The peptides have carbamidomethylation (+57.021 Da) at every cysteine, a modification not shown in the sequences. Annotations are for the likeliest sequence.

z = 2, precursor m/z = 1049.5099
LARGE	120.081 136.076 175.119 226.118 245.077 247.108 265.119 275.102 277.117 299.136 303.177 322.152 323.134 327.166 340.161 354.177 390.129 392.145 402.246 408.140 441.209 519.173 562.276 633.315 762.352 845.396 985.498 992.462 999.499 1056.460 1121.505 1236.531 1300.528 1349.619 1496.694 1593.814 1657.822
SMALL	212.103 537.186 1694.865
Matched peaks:
mz,ion
175.119,y1
212.103,b2
322.152,y2
323.134,b3-NH3
340.161,b3
441.209,b4
992.462,y7
999.499,y8-CH4SO
1593.814,y13-CH4SO
1657.822,y13
1694.865,y14-CH4SO
Candidates:
1. NPQTPQQQLANWLEQM[+15.9949]R (confidence 90%)
PTMs: oxidation on M16 | Monoisotopic mass: 2097.0062 Da | Precursor error: -0.4 ppm | Matched intensity: 26% | Cleavages seen: 6 of 16

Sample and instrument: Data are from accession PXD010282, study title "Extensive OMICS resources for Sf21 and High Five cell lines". The study covers Spodoptera frugiperda and Trichoplusia ni. The sample: strain: Sf21; material: cells; extract: tryptic peptides, high pH reversed-phase prefractionated; method: MaxQuant Andromeda peak list, HCD FTMS. Digestion of the proteins employed trypsin. Note that fragments of known charge are reported as if singly charged.